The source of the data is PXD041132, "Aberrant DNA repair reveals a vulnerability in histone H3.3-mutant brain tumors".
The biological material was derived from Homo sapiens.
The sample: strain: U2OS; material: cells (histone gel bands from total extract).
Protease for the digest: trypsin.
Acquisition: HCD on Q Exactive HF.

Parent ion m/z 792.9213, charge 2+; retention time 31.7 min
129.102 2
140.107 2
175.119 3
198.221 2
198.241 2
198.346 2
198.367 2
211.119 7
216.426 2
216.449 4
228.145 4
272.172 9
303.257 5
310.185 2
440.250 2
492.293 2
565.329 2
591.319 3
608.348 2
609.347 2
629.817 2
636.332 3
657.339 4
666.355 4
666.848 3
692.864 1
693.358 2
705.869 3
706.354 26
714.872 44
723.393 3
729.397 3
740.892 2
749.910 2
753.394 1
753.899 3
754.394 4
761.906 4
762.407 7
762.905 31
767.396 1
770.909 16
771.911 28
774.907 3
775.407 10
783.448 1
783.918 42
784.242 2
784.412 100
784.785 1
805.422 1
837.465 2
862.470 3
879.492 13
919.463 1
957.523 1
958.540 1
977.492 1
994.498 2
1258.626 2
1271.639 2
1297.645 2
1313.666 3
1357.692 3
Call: ARVYTDVNTHRPR
Est. probability: 0.99
Chemical formula: C67H109N25O20; Calculated mass: 1583.8281 Da; Measured neutral mass: 1583.828 Da; Residues the ladder does not order: A1-R2, Y4-T5, H10-R11
Peak assignments: 175.119: y1, 211.119: b2-NH3, 228.145: b2, 272.172: y2, 310.185: b3-NH3, 440.250: y7^2+, 565.329: y4, 591.319: b5, 629.817: y10^2+, 657.339: b11^2+, 705.869: b12^2+, 706.354: b6, 762.407: y6-H2O, 783.918: precursor-H2O^2+, 784.412: precursor-NH3^2+, 805.422: b7, 862.470: y7-NH3, 879.492: y7, 919.463: b8, 977.492: y8-NH3, 994.498: y8, 1258.626: y10, 1313.666: b11, 1357.692: y11